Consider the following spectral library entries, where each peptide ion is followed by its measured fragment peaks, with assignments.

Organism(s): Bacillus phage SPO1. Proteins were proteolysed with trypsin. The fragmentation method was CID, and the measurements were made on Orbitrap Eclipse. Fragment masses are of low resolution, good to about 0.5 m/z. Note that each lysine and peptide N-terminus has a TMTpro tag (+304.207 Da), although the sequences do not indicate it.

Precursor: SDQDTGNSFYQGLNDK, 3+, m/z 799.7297
[
292.08 4%
388.10 5%
451.20 30% <y1>
480.98 5%
489.72 21% <y6++>
546.18 18% <b8-H2O++>
555.09 14% <b8++>
562.54 4%
566.09 33% <y2>
567.16 6% <y2 M+1>
571.25 22% <y7++>
619.74 49% <b9-H2O++>
628.68 21% <b9++>
635.09 5% <b3>
644.75 5% <y8++>
662.10 4%
663.02 10%
679.08 5%
680.23 76% <y3>
688.23 9% <y9++>
701.69 15% <b10-H2O++ or b10-NH3++>
710.27 49% <b10++>
732.73 5%
750.21 14% <b4>
762.33 5%
763.34 4%
765.47 33%
774.05 28% <y11++ or b11++>
774.87 6%
782.06 15%
787.99 25%
790.32 8%
802.52 4%
803.09 7%
815.50 4%
833.23 12% <b5-H2O or y5-NH3>
836.31 5%
837.91 4%
850.44 92% <y5>
851.90 7%
859.32 100% <b13++>
907.30 7% <b14-H2O++>
908.17 5%
916.12 10% <b14++>
916.73 9%
961.33 7% <y6-NH3>
965.20 13% <b15-H2O++ or b15-NH3++>
973.51 12%
974.27 8%
978.30 16% <y6>
982.23 4%
1022.31 13% <b7>
1091.12 4%
1109.41 10% <b8>
1141.33 8% <y7>
1256.27 25% <b9>
1257.17 8% <b9 M+1>
1419.39 19% <b10>
1420.41 6% <b10 M+1>
1437.58 4%
1441.41 4%
1442.56 5%
1547.33 5%
1548.45 4%
]
How sure: 99%

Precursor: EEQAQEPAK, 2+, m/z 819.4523
[
419.17 3%
434.19 10% <b1 or y1-NH3>
451.24 16% <y1>
452.22 5% <y1 M+1>
453.28 3%
468.06 4%
522.08 4% <y2>
533.14 6%
539.06 4%
540.08 3%
563.02 8% <b2>
567.19 6%
618.14 3%
619.06 62% <y3>
619.98 13% <y3 M+1>
663.09 2% <a3>
686.04 4%
691.21 14% <b3>
697.22 3%
704.68 4%
714.02 8%
730.02 8% <y4-H2O>
731.06 4%
737.13 2%
748.15 11% <y4>
749.14 3% <y4 M+1>
755.13 100%
756.69 2%
762.36 13%
766.64 4%
787.06 30%
787.91 14%
796.46 3%
801.27 26%
802.36 7%
810.45 10% <parent-H2O++>
811.38 3%
837.31 4%
859.18 2% <y5-NH3>
876.11 5% <y5>
890.14 17% <b5>
891.21 3% <b5 M+1>
947.13 8% <y6>
947.93 6% <y6 M+1>
1019.18 56% <b6>
1020.14 15% <b6 M+1>
1058.32 3% <y7-NH3>
1075.26 5% <y7>
1187.17 9% <b8>
1188.00 3% <b8 M+1>
1188.67 4%
1204.22 9% <y8>
1205.26 3% <y8 M+1>
1408.29 5%
1409.34 2%
1476.37 3%
1477.34 11%
1478.35 13%
1479.22 5%
1480.33 10%
1481.37 14%
1482.36 18%
1483.30 20%
1484.28 4%
]
How sure: 99%

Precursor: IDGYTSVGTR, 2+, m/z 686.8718
[
230.08 3%
305.03 3%
316.07 2%
390.23 5%
418.15 12% <b1>
431.98 3% <y4>
451.19 3%
519.21 3% <y5>
522.64 2%
531.87 2%
532.42 2%
533.11 52% <b2>
546.13 3%
548.96 2%
584.91 2%
590.10 4% <b3>
619.89 3%
623.00 8%
644.86 3%
650.83 2%
651.61 2%
654.33 8%
655.07 100%
655.79 11%
662.67 3%
664.65 18%
665.54 4%
668.55 4%
669.24 6%
671.59 3%
672.36 3%
677.76 21% <parent-H2O++>
704.53 4%
752.91 7%
783.13 3% <y7>
804.86 2%
840.13 60% <y8>
841.19 11% <y8 M+1>
854.26 3% <b5>
941.42 4% <b6>
951.91 2%
955.12 24% <y9>
956.22 6% <y9 M+1>
1022.27 8% <b7-H2O>
1068.17 3%
1097.15 3% <b8>
1143.25 7%
1144.59 2%
1195.16 3%
1198.31 5% <b9>
1199.22 5% <b9 M+1>
1200.26 3%
1211.15 5%
1211.68 4%
1212.38 21%
1213.28 12%
1214.11 9%
1215.22 18%
1216.21 23%
1217.28 33%
1218.16 23%
1218.77 6%
1219.37 2%
1246.52 2%
]
How sure: 99%

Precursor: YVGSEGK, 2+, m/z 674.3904
[
229.99 6%
305.12 9%
419.06 6%
427.50 4%
433.05 24% <y1-H2O>
440.25 20% <a1>
441.11 5%
451.03 8% <y1>
465.64 4%
466.98 5%
468.07 68% <b1>
498.32 5%
504.01 8%
508.13 59% <y2>
508.98 4% <y2 M+1>
517.29 5%
522.17 5%
529.85 5%
539.22 5% <a2>
548.12 5%
567.03 60% <b2>
568.06 8% <b2 M+1>
588.87 4%
594.97 8%
617.20 20%
624.24 11% <b3>
636.31 5%
637.21 16% <y3>
638.37 7% <y3 M+1>
641.99 8%
642.61 9%
653.34 6%
656.10 32%
657.08 31%
664.83 9%
665.43 16% <parent-H2O++>
666.52 5%
710.82 9%
711.28 7% <b4>
724.00 4%
753.07 8%
781.11 65% <y5>
782.26 5% <y5 M+1>
840.21 26% <b5>
841.09 4% <b5 M+1>
880.23 72% <y6>
881.18 13% <y6 M+1>
930.16 8%
1043.01 10%
1116.11 8%
1116.61 6%
1118.20 25%
1118.91 9%
1172.14 5%
1186.13 18%
1186.76 5%
1187.39 76%
1188.36 43%
1189.24 20%
1190.28 39%
1191.25 35%
1192.31 100%
1193.39 62%
1194.39 14%
]
How sure: 99%

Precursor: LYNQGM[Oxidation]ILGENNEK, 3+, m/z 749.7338
[
388.07 14%
440.85 12%
451.12 92% <y1>
452.10 25% <y1 M+1>
489.06 18%
497.50 13%
508.55 20%
514.37 51% <b6++>
539.07 12%
546.05 10%
554.58 19% <y7++>
556.86 20%
564.10 17%
570.55 41% <b7++>
571.31 47%
580.12 24% <y2>
581.24 12%
608.63 12%
627.46 87% <b8++>
655.86 25% <b9++>
672.88 24%
677.06 19%
694.05 19% <y3>
709.40 23%
717.89 79%
720.47 26% <b10++>
722.29 28%
723.15 20%
728.28 22%
732.24 37%
733.42 25%
737.24 39%
737.97 28%
738.77 32%
741.11 22%
774.12 24%
775.18 21%
777.65 17%
793.27 10%
808.15 20% <y4>
825.62 14%
834.25 18% <b12++ or y12++>
835.08 23%
882.12 30%
890.41 24%
899.18 100% <b13++>
977.24 23%
978.19 13%
994.10 34% <y6>
995.22 29%
1043.59 11%
1044.36 19%
1045.17 13%
1046.09 29%
1047.21 26%
1048.29 20%
1107.21 10%
1253.42 13% <b8>
1254.42 18%
1338.32 11%
1339.29 11%
1342.35 13%
1343.38 19%
1344.44 13%
]
How sure: 99%